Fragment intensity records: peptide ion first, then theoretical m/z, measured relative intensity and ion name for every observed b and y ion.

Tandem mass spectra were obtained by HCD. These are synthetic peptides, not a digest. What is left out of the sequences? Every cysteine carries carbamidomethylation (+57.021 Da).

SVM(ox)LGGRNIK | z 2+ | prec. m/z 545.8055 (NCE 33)
147.1128 | 410 (y1)
187.1077 | 380 (b2)
260.1969 | 70 (y2)
334.1431 | 340 (b3)
379.2376 | 60 (y7²⁺)
416.2107 | 40 (b8²⁺)
452.7553 | 649 (y8²⁺)
502.2895 | 90 (y9²⁺)
587.3624 | 150 (y5)
644.3839 | 999 (y6)
757.4679 | 789 (y7)
831.4141 | 120 (b8)
904.5033 | 410 (y8)
944.4982 | 100 (b9)

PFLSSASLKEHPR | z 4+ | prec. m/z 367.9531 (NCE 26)
136.5895 | 80 (y2²⁺)
175.1190 | 180 (y1)
205.1190 | 20 (y3²⁺)
245.1284 | 490 (b2)
260.4889 | 20 (y6³⁺)
272.1717 | 659 (y2)
289.4996 | 190 (y7³⁺)
313.1786 | 60 (y8³⁺)
333.6877 | 569 (y5²⁺)
358.2125 | 280 (b3)
390.2298 | 360 (y6²⁺)
399.8803 | 20 (b11³⁺)
409.2306 | 440 (y3)
433.7458 | 999 (y7²⁺)
445.2445 | 150 (b4)
469.2643 | 420 (y8²⁺)
512.7803 | 340 (y9²⁺)
530.7873 | 20 (b10²⁺)
532.2766 | 110 (b5)
538.2732 | 749 (y4)
556.2964 | 759 (y10²⁺)
603.3137 | 30 (b6)
612.8384 | 130 (y11²⁺)
666.3682 | 579 (y5)
779.4523 | 80 (y6)
866.4843 | 70 (y7)
937.5214 | 20 (y8)

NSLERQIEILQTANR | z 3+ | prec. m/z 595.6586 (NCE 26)
175.1190 | 30 (y1)
202.0822 | 120 (b2)
289.1619 | 60 (y2)
295.1562 | 60 (y5²⁺)
315.1663 | 60 (b3)
351.6983 | 80 (y6²⁺)
360.1990 | 180 (y3)
364.6879 | 60 (b6²⁺)
408.2403 | 40 (y7²⁺)
421.2299 | 60 (b7²⁺)
444.2089 | 30 (b4)
461.2467 | 599 (y4)
485.7513 | 420 (b8²⁺)
542.2933 | 300 (b9²⁺)
589.3052 | 999 (y5)
598.8353 | 70 (b10²⁺)
662.8646 | 30 (b11²⁺)
671.3835 | 60 (y11²⁺)
702.3893 | 470 (y6)
713.3884 | 40 (b12²⁺)
728.3686 | 150 (b6)
735.9048 | 230 (y12²⁺)
792.4468 | 380 (y13²⁺)
815.4734 | 270 (y7)
835.9628 | 90 (y14²⁺)
841.4526 | 160 (b7)
944.5160 | 130 (y8)
970.4952 | 539 (b8)
1083.5793 | 390 (b9)
1196.6633 | 100 (b10)

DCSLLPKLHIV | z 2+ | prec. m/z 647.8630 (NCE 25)
118.0863 | 10 (y1)
231.1703 | 160 (y2)
276.0649 | 210 (b2)
363.0969 | 170 (b3)
368.2292 | 80 (y3)
466.8182 | 20 (y8²⁺)
476.1810 | 290 (b4)
481.3133 | 30 (y4)
510.3342 | 80 (y9²⁺)
532.7815 | 869 (b9²⁺)
589.3235 | 649 (b10²⁺)
590.3495 | 200 (y10²⁺)
609.4083 | 30 (y5)
706.4610 | 999 (y6)
819.5451 | 290 (y7)
927.4968 | 70 (b8)
932.6292 | 90 (y8)
1019.6612 | 160 (y9)
1064.5558 | 180 (b9)

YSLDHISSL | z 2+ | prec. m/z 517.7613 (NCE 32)
110.0706 | 260 (immonium H)
132.1019 | 819 (y1)
219.1339 | 869 (y2)
251.1026 | 719 (b2)
306.1660 | 110 (y3)
308.6399 | 40 (b5²⁺)
365.1819 | 40 (b6²⁺)
392.7136 | 20 (y7²⁺)
408.6980 | 40 (b7²⁺)
419.2500 | 40 (y4)
556.3090 | 340 (y5)
616.2725 | 659 (b5)
671.3359 | 320 (y6)
729.3566 | 370 (b6)
784.4199 | 579 (y7)
816.3887 | 270 (b7)
871.4520 | 999 (y8)
903.4207 | 160 (b8)

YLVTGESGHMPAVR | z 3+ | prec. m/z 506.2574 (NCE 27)
175.1190 | 30 (y1)
277.1547 | 270 (b2)
355.6920 | 30 (y6²⁺)
376.2231 | 20 (b3)
427.7187 | 70 (y8²⁺)
442.2773 | 150 (y4)
492.2400 | 30 (y9²⁺)
520.7507 | 230 (y10²⁺)
571.2746 | 669 (y11²⁺)
573.3177 | 70 (y5)
620.8088 | 999 (y12²⁺)
677.3508 | 160 (y13²⁺)
710.3766 | 40 (y6)
767.3981 | 40 (y7)
854.4301 | 60 (y8)
1040.4941 | 40 (y10)
1141.5419 | 10 (y11)

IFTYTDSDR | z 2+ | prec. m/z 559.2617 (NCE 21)
175.1190 | 20 (y1)
261.1598 | 480 (b2)
362.2074 | 120 (b3)
377.1779 | 30 (y3)
429.1854 | 70 (y7²⁺)
492.2049 | 70 (y4)
502.7196 | 60 (y8²⁺)
525.2708 | 10 (b4)
593.2526 | 210 (y5)
756.3159 | 240 (y6)
857.3635 | 999 (y7)
1004.4319 | 120 (y8)

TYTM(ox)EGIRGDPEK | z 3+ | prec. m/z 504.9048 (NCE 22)
147.1128 | 20 (y1)
265.1183 | 150 (b2)
373.2082 | 140 (y3)
500.7565 | 10 (y9²⁺)
570.7531 | 60 (b10²⁺)
574.2742 | 50 (y10²⁺)
624.7981 | 999 (y11²⁺)
706.3297 | 80 (y12²⁺)